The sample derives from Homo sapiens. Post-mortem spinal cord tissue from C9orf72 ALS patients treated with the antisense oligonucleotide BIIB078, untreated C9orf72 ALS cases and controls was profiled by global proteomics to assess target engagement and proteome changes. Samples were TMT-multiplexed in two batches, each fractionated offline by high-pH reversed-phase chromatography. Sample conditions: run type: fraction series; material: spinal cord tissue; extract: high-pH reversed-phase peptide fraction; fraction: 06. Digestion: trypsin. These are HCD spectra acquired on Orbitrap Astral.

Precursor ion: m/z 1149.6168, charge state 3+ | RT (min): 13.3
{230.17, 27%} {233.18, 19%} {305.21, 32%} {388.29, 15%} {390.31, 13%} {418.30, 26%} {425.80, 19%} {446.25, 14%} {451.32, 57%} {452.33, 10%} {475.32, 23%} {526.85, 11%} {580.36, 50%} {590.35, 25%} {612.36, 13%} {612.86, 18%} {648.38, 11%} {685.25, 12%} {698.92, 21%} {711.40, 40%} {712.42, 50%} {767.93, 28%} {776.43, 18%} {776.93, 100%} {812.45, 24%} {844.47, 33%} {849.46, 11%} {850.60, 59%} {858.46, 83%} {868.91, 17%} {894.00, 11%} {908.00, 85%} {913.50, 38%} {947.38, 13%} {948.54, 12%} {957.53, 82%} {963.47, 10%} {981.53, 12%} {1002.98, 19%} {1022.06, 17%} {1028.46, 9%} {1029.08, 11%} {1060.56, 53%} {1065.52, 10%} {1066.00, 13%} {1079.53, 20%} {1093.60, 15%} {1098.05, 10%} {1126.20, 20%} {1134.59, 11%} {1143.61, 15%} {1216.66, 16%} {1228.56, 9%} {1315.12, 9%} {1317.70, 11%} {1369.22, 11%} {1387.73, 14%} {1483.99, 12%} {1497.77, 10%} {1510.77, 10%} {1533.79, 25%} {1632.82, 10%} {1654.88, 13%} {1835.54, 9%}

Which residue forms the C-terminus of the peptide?
Lysine, K.

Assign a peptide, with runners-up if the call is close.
{"(tmtpro)-IK(tmtpro)W(ox)GDAGAEYVVESTGVFTTMEK(tmtpro)": 0.90}

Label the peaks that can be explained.
y1 at 451.32, y2 at 580.36, y3 at 711.40, y4 at 812.45, y5 at 913.50, y6 at 1060.56, y8 at 1216.66, y9 at 1317.70, y11 at 1533.79, y12 at 1632.82, b1 at 418.30, b2 at 850.60, b2^2+ at 425.80, b3^2+ at 526.85, b5^2+ at 612.86, b6^2+ at 648.38, b8^2+ at 712.42, b9^2+ at 776.93, b10^2+ at 858.46, b11^2+ at 908.00, b12^2+ at 957.53, b13^2+ at 1022.06, y10-17 at 1387.73, b9-18^2+ at 767.93, b10-18^2+ at 849.46, b12-18^2+ at 948.54, a1 at 390.31, p-18^3+ at 1143.61, cleaved tag at 305.21

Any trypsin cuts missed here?
1 altogether: after K2.